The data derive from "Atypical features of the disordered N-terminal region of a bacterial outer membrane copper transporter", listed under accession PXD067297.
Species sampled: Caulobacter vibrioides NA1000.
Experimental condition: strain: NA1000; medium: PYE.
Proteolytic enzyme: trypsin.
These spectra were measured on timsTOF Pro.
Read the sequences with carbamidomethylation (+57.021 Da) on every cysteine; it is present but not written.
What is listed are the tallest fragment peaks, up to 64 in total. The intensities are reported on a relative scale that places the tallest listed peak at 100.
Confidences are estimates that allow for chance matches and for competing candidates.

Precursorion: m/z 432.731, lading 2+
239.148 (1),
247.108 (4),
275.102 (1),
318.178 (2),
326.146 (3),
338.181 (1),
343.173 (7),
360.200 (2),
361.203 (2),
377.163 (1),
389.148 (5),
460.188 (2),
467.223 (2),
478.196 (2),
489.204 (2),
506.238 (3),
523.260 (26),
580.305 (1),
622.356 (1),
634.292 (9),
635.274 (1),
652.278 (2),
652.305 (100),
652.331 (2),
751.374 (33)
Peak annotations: y3 360.200; y4 523.260; y5 652.305; y6 751.374; y3-NH3 343.173; y4-NH3 506.238; y5-H2O 634.292; y5-NH3 635.274; internal EYNA 478.196
First choice: LVEYNAR (confident)
Modified residues: none; Monoisotopic mass: 863.4501 Da; Intensity explained: 85%; Cleavages seen: 4 of 6; Source protein: Phosphoribosylamine--glycine ligase (purD, Q9ABD2); Protein positions: 283-289; Order not fixed by the main ion series: N5-R7